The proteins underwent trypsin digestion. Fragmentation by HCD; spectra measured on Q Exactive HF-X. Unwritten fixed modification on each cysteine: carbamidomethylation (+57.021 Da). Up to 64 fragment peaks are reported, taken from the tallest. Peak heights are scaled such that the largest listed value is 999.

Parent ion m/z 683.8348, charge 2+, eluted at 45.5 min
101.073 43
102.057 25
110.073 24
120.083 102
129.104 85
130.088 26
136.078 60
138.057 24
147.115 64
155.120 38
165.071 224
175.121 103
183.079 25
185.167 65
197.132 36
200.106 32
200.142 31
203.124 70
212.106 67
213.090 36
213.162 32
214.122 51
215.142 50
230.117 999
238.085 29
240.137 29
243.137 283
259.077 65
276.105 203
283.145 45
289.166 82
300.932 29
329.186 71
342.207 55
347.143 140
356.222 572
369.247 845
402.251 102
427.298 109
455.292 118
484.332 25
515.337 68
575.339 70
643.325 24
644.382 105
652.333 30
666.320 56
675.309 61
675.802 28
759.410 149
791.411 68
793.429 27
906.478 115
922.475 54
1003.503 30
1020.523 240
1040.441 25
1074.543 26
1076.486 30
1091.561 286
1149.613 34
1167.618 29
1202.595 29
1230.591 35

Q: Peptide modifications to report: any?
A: The answer is yes: oxidation on M1.

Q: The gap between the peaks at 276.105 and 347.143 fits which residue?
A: gap=71.038; residue=alanine (A); residue mass=71.037

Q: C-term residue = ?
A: Arginine, R.

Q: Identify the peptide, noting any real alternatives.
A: M[Oxidation]QANFDEIINR
Confidence: confident
Lower-ranked matches: none found

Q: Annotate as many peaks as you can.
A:
imm. Q	101.073
imm. E	102.057
imm. F	120.083
y1	175.121
b2-CH4SO	212.106
b2-NH3	259.077
b2	276.105
b3-CH4SO	283.145
y2	289.166
b3	347.143
int(EII)	356.222
y3	402.251
y4	515.337
y5	644.382
y6	759.410
y7	906.478
y8-NH3	1003.503
y8	1020.523
y9-NH3	1074.543
y9	1091.561
y10-NH3	1202.595

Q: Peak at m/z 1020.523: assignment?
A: What appears at m/z 1020.523 is y8, namely the last 8 residues (NFDEIINR), charge 1+.